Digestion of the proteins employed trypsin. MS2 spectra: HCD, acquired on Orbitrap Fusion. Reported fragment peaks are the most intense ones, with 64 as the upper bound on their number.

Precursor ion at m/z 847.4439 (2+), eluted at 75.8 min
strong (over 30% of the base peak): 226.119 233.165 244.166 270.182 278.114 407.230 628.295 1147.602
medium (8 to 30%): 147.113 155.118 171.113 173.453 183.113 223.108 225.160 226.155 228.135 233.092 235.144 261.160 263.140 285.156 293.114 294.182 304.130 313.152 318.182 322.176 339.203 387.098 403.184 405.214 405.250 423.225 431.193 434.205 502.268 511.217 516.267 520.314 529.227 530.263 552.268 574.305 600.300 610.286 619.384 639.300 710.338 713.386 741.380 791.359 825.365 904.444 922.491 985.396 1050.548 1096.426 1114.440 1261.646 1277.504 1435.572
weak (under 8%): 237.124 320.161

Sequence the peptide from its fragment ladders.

Precursor: m/z 847.4439; charge: 2+; neutral mass: 1692.873 Da.

Stepping through the y ions from the C-terminus, beginning from water plus a proton (19.018):
y1 147.113: +128.095 = K
y2 244.166: +97.053 = P
y3 407.230: +163.064 = Y
y4 520.314: +113.084 = L/I
y5 619.384: +99.070 = V
y ion 922.491: +303.107 = a stretch of undetermined residues
y ion 1050.548: +128.057 = Q
y ion 1147.602: +97.054 = P
y ion 1261.646: +114.044 = N
Remainder from the last y ion to MH+: 432.23 = a stretch of undetermined residues

b ions read from the N-terminal end; the starting point is a proton (1.007):
b2 171.113: +170.106 = a gap, perhaps A + V, or G + L/I
b3 270.182: +99.069 = V

b 270.182 plus y 1261.646 differs from the neutral mass plus two protons by 163.06 = Y

Combined: <gap 170.106>VYNPQ<gap 303.107>VLYPK. These steps give only the mass of each gap. L stands for leucine or isoleucine, which have the same mass.

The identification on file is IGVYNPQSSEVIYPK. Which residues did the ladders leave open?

The gap of 170.106 is IG, calculated 170.106.
The gap of 303.107 is SSE, calculated 303.107.
The whole peptide comes to 1692.872 Da, against 1692.873 measured.

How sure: 99%
Interpreted peaks:
147.113 → y(1)
171.113 → b(2)
226.155 → y(2)-H2O
244.166 → y(2)
270.182 → b(3)
313.152 → PQS internal
320.161 → GVY internal
403.184 → SSEV internal
407.230 → y(3)
434.205 → GVYN internal
520.314 → y(4)
529.227 → PQSSE internal
530.263 → b(5)-NH3
574.305 → y(10)^2
619.384 → y(5)
628.295 → PQSSEV internal
922.491 → y(8)
1050.548 → y(9)
1147.602 → y(10)
1261.646 → y(11)
Probable co-eluting peptide: FIGTYEC(+57.02)DASEEFK, 2+, precursor 848.37. Ions: b(2) 261.160, y(2) 294.182, b(3) 318.182, y(3) 423.225, y(4) 552.268, y(5) 639.300, y(6) 710.338, y(7) 825.365, y(8) 985.396, y(9) 1114.440, y(10) 1277.504, y(12) 1435.572